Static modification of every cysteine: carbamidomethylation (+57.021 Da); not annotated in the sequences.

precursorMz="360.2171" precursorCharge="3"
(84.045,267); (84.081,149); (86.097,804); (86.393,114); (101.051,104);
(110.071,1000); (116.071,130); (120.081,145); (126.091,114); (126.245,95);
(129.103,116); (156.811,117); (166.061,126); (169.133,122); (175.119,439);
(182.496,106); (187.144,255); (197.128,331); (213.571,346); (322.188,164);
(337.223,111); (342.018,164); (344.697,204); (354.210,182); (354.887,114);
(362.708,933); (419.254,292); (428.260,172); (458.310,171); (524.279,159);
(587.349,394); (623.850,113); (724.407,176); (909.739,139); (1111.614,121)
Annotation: imm L/I (86.097); imm H (110.071); y1 (175.119); b4-H2O (337.223); parent-H2O+++ (354.210); y6++ (362.708); y7++ (419.254); y5 (587.349); y6 (724.407)
ID: LAGLHDAILR - 0.80

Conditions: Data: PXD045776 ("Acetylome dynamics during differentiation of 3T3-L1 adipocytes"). Source species: Mus musculus. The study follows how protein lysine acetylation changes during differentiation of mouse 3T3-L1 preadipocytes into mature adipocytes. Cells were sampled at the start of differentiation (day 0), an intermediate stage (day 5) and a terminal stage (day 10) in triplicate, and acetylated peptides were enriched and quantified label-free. The sample: strain: 3T3-L1; material: differentiating adipocyte cells; extract: acetyl-lysine peptide immunoaffinity enrichment. Protein digestion was performed with trypsin. The data come from Q Exactive HF.